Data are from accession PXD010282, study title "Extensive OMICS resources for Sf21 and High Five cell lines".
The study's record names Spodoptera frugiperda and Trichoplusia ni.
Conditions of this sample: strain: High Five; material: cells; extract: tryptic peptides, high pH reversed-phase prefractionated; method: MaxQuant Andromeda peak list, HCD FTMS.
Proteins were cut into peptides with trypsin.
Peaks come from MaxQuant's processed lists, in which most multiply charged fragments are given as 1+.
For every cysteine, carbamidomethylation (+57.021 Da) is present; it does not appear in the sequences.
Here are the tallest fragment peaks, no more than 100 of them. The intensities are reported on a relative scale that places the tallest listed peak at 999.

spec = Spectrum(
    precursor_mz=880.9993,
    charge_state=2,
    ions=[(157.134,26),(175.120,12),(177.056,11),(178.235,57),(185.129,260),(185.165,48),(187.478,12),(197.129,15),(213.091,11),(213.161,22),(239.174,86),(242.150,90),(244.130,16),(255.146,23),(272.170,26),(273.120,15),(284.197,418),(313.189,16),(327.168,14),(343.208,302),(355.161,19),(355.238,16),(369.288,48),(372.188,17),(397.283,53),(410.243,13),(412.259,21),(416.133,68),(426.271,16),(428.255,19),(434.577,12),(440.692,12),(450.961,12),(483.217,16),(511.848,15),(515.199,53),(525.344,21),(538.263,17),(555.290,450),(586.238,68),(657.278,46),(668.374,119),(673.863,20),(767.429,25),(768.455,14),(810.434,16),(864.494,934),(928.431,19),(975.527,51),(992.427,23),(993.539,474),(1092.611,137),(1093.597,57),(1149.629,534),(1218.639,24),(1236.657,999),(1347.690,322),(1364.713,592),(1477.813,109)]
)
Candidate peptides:
- LAVIQSGVEPVLPDAPR	near certain, 99%
Chemical formula: C79H133N21O24
Calculated monoisotopic mass: 1759.9832 Da
Precursor mass error: +0.5 ppm
Explained intensity: 90%
Cleavages seen: 14 of 16
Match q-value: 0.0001
Organism: Trichoplusia ni
Precursor neutral mass: 1759.984 Da
Labelled peaks: 157.134 = a2, 175.120 = y1, 185.129 = b2, 185.165 = int VI-CO, 197.129 = int PV, 213.161 = int VI, 242.150 = int IQ, 244.130 = int SGV, 255.146 = y2-NH3, 272.170 = y2, 273.120 = int QSG, 284.197 = b3, 343.208 = y3, 369.288 = a4, 372.188 = int QSGV, 397.283 = b4, 412.259 = int AVIQ, 525.344 = b5, 538.263 = y5-NH3, 555.290 = y5, 668.374 = y6, 673.863 = y13-H2O++, 767.429 = y7, 768.455 = b8, 864.494 = y8, 975.527 = y9-H2O, 993.539 = y9, 1092.611 = y10, 1149.629 = y11, 1218.639 = y12-H2O, 1236.657 = y12, 1347.690 = y13-NH3, 1364.713 = y13, 1477.813 = y14